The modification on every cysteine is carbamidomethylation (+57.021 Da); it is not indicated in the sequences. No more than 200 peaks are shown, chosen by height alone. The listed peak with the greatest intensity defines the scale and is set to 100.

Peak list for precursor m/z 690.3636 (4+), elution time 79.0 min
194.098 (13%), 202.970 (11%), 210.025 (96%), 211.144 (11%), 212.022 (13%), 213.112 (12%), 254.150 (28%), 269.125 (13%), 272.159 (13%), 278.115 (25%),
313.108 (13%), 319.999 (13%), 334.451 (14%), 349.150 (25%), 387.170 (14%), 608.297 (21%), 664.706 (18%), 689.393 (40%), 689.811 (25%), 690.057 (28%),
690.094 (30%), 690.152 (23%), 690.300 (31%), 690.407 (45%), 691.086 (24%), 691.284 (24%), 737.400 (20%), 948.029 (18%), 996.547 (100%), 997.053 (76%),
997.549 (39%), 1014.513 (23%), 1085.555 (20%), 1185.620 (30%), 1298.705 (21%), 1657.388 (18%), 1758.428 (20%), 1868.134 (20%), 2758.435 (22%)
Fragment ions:
| m/z | ion |
|---|---|
| 608.297 | y5 |
| 1014.513 | y8 |
| 1085.555 | y9 |
| 948.029 | y17^2 |
| 996.547 | y18^2 |
| 664.706 | y18^3 |
| 737.400 | y20^3 |
| 272.159 | b3 |
| 254.150 | b3-18 |
| 2758.435 | precursor |
| 349.150 | int(YNA) |
| 997.053 | y18^2 isotope |
| 997.549 | y18^2 2nd isotope |
Rank 1: ASIYNAM(ox)PLAGVEKLVAFMKDFQAK
Match probability: 90%
Not ruled out: none
Share of listed intensity explained: 40%; Backbone bonds with an ion: 7 of 24; Measured neutral mass: 2757.425 Da

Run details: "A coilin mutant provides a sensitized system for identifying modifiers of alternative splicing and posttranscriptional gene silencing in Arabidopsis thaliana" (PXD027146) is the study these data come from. Origin (species): Arabidopsis thaliana. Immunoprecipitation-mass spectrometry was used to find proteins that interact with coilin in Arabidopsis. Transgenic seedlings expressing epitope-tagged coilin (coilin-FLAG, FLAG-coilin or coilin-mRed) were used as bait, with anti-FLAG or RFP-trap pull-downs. The sample: strain: Col-0; material: seedlings; time: 2 weeks old. The peptides result from digestion with trypsin. How were the spectra acquired? On Q Exactive, using HCD.